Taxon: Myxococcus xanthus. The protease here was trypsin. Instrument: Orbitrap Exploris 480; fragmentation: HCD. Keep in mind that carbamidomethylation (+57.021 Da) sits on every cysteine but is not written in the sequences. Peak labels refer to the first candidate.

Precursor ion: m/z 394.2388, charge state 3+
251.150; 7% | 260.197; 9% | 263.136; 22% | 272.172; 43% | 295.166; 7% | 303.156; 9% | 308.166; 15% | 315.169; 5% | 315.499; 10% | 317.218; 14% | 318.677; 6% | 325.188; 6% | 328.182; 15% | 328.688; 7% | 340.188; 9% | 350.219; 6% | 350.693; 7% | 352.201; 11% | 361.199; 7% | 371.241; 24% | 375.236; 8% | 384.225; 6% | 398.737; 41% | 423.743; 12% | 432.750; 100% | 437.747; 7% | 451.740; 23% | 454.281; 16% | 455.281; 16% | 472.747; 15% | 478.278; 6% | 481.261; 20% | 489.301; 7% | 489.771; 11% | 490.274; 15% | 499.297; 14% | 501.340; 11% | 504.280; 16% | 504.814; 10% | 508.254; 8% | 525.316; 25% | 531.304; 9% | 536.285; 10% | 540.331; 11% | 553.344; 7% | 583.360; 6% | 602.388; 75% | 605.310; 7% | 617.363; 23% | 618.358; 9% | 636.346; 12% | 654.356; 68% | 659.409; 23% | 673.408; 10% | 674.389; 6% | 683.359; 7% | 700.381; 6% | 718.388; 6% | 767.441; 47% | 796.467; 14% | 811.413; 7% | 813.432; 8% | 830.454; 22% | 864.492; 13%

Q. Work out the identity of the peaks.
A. y5 at 489.301, y6 +I at 602.388, y7 +G at 659.409, y8 +H at 796.467, y8^2+ at 398.737, y9^2+ +I at 455.281, y10^2+ +V at 504.814, y11^2+ +A at 540.331

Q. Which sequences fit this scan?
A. TAVIHGIGLTAK (0.99)
Apparently also in the isolation window: SLNPLEAHGLK (3+), giving y2 at 260.197, b3 at 315.169, y3 at 317.218, y4 at 454.281, y5 at 525.316, y6 at 654.356, y7 at 767.441, y8 at 864.492